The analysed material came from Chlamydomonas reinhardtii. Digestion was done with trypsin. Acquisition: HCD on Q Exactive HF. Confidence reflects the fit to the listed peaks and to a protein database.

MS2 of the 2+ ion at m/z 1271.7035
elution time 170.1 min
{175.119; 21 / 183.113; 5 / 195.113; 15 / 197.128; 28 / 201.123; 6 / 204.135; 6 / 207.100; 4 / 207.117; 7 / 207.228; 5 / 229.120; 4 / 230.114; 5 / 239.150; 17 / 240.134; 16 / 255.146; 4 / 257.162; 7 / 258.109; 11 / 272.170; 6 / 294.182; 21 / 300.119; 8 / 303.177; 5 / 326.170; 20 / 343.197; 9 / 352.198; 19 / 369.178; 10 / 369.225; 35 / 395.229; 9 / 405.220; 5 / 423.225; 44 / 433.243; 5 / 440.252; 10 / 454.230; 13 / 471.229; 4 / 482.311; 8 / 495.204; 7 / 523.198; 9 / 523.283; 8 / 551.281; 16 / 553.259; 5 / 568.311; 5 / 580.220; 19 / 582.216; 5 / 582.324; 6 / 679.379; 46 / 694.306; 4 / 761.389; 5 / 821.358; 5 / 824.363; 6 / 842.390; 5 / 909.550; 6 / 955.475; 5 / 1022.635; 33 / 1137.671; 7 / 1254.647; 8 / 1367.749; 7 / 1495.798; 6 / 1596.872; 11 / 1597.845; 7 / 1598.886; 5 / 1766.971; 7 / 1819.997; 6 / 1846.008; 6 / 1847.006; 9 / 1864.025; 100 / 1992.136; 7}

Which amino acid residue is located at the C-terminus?
Residue: arginine (R).

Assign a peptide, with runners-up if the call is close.
PPVEQKPGLTQTEDILNSILPPR
Probability correct: 99%
Not ruled out: none close

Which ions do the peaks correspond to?
* 1864.03 = y17
* 679.38 = b6
* 423.23 = b4
* 369.23 = y3
* 1022.64 = y9
* 197.13 = int PV
* 175.12 = y1
* 294.18 = b3
* 326.17 = int PVE
* 352.20 = y3-NH3
* 551.28 = b5
* 195.11 = b2
* 454.23 = int PVEQ
* 258.11 = int EQ
* 1596.87 = y14
* 1847.01 = y17-NH3
* 395.23 = a4
* 343.20 = int LTQ
* 482.31 = y4
* 1367.75 = y12
* 257.16 = int QK
* 1992.14 = y18
* 1766.97 = y16
* 1137.67 = y10
* 272.17 = y2
* 1846.01 = y17-H2O
* 1495.80 = y13
* 909.55 = y8
* 582.32 = int PVEQK
* 201.12 = int SI
* 183.11 = int SI-H2O
* 405.22 = b4-H2O
* 230.11 = int TQ
* 229.12 = int VE
* 255.15 = y2-NH3